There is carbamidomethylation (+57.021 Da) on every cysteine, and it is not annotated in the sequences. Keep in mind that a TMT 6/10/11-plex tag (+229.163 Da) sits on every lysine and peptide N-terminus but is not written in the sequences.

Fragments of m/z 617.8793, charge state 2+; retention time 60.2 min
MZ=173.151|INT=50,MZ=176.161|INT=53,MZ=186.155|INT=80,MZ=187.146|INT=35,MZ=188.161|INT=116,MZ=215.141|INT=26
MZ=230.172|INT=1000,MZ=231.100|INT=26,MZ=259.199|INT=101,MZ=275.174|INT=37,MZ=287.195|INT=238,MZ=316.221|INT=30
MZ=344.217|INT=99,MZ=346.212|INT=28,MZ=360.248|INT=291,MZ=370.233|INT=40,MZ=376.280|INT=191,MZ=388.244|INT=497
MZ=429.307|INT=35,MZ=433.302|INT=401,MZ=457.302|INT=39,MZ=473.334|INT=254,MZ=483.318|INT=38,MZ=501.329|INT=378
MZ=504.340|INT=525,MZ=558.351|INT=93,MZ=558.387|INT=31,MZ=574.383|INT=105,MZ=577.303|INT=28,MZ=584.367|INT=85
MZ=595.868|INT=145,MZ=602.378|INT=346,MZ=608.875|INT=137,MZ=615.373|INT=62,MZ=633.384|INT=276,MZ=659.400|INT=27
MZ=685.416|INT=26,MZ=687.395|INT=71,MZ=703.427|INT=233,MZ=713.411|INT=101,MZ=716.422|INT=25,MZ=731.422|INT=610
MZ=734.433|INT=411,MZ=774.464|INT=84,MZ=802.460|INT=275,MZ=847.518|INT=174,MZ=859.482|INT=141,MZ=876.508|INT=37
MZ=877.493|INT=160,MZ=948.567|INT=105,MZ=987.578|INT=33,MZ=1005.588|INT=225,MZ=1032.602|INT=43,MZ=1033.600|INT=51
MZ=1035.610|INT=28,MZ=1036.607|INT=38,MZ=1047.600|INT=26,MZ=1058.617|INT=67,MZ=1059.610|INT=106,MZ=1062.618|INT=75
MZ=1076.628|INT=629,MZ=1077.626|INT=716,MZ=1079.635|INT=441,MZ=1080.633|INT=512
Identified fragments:
  376.280 y1 +K
  433.302 y2 +G
  504.340 y3 +A
  633.384 y4 +E
  734.433 y5 +T
  847.518 y6 +L
  948.567 y7 +T
  287.195 b1 +G
  388.244 b2 +T
  501.329 b3 +L
  602.378 b4 +T
  731.422 b5 +E
  802.460 b6 +A
  859.482 b7 +G
  615.373 y4-H2O
  716.422 y5-H2O
  370.233 b2-H2O
  483.318 b3-H2O
  584.367 b4-H2O
  713.411 b5-H2O
  259.199 a1
  360.248 a2
  473.334 a3
  574.383 a4
  703.427 a5
  774.464 a6
  608.875 parent-H2O++
  187.146 internal-TL-CO
  215.141 internal-TL
  231.100 internal-TE
  230.172 cleaved tag
Proposed peptide: GTLTEAGK, 0.99
Modified residues: only the fixed ones
Error: +8.6 ppm
Share of listed intensity explained: 63%
Cleavages seen: 7 of 7
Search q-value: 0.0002
From protein: Glutamine--tRNA ligase (glnS, B8G0E0)
Protein's organism: Desulfitobacterium hafniense
Measured neutral mass: 1233.744 Da

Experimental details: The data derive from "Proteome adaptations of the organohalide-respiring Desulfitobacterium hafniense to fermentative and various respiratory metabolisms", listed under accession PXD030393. Species: Desulfitobacterium hafniense DCB-2. Sample conditions: strain: DCB-2; material: cells; extract: OFF-Gel peptide fraction; fraction: 07. Enzymatic digestion was performed using trypsin. Fragmentation by HCD; spectra measured on Orbitrap Fusion Lumos.